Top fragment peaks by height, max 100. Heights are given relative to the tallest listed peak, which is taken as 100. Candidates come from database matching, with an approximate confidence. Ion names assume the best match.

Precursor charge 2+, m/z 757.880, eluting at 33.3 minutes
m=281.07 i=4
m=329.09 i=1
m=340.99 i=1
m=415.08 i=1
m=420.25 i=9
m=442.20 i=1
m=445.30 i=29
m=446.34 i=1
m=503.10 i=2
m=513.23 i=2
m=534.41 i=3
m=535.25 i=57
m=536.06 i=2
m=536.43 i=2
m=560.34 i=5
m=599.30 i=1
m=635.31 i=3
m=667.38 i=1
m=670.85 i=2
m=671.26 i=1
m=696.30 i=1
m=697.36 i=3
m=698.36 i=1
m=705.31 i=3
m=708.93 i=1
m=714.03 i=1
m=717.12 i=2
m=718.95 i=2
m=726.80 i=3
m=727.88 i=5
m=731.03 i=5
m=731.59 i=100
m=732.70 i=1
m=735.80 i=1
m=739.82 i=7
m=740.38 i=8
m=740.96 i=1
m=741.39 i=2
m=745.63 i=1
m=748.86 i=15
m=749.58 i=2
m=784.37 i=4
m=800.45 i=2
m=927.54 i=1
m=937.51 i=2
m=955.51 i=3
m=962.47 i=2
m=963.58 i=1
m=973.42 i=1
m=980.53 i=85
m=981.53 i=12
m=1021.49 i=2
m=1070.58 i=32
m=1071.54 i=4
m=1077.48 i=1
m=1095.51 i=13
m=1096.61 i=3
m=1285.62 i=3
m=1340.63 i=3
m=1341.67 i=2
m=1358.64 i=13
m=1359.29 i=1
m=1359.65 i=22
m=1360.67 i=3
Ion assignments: y5 at 445.30, y6 +D at 560.34, y7 +H at 697.36, y8 +S at 784.37, y10 +PV at 980.53, y11 +D at 1095.51, b1 +[TMTpro]-D at 420.25, b2 +D at 535.25, b4 +PV at 731.59, b6 +SH at 955.51, b7 +D at 1070.58, b10++ +GAA at 635.31, b11 +A at 1340.63, precursor-H2O++ at 748.86, y5 M+1 at 446.34, b2 M+1 at 536.06, y7 M+1 at 698.36, b4 M+1 at 732.70, y10 M+1 at 981.53, b7 M+1 at 1071.54, y11 M+1 at 1096.61, b11 M+1 at 1341.67
Proposed peptide: [TMTpro]-DDPVSHDGAAAR
Confidence: very strong
Other candidates: -
Mods: a TMTpro tag on the N-terminus
Calculated mass: 1513.7446 Da
Cleavages seen: 8 of 11
Protein match: Oxidoreductase (KY5_6677, A0A291QJS7)
Protein positions: 139-150
Protein's organism: Streptomyces formicae
Neutral mass: 1513.745 Da
Residues the ladder does not order: P3-V4, G8-A10

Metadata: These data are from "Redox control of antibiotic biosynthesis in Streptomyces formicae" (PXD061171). Derived from Streptomyces formicae. Sample details: material: whole-cell biomass; medium: SFM agar; time: 5 days growth. Digestion of the proteins employed trypsin. Spectra were recorded on Orbitrap Eclipse using CID fragmentation. The fragment scans are low resolution (about ±0.5 m/z).